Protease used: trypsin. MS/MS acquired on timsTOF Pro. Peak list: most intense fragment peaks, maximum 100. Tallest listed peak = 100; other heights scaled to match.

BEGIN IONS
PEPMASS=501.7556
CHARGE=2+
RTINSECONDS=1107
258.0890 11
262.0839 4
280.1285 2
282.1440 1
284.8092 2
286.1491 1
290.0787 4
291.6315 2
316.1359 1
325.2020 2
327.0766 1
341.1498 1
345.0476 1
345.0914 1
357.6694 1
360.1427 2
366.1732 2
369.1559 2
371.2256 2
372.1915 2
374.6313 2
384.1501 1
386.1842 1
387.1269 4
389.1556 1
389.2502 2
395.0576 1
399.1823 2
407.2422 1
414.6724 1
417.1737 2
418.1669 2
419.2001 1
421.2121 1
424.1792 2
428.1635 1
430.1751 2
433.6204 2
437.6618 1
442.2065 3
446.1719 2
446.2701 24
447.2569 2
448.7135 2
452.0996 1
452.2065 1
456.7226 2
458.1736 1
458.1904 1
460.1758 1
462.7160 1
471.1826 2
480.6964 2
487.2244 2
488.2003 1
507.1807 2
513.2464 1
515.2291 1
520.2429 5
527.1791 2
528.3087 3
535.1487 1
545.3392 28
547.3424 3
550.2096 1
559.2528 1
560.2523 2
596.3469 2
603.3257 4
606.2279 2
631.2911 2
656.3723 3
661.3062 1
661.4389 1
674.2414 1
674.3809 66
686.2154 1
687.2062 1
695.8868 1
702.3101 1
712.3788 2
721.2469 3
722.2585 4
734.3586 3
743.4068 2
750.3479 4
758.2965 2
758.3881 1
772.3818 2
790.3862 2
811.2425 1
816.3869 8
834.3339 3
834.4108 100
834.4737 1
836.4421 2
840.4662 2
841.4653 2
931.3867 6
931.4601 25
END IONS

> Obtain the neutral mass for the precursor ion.
The value is 1001.497 Da, the product of (m/z − 1.00728) and 2.

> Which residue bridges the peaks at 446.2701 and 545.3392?
Observed 99.0691, residue mass 99.0684, matched to valine (V).

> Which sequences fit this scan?
APC(+57.02)EVGITR (99%)

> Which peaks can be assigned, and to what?
834.4108: y7 | 674.3809: y6 | 545.3392: y5 | 931.4601: y8 | 446.2701: y4 | 258.0890: internal PC(+57.02) | 262.0839: internal C(+57.02)E-CO | 290.0787: internal C(+57.02)E | 528.3087: y5-NH3 | 656.3723: y6-H2O | 446.1719: internal C(+57.02)EVG | 389.2502: y3 | 430.1751: a4 | 371.2256: internal VGIT | 458.1736: b4

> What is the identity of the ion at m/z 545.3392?
m/z 545.3392, ion y5, the last 5 residues (VGITR), charge 1+.

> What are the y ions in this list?
y3, y4, y5, y6, y7 and y8.

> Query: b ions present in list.
b4.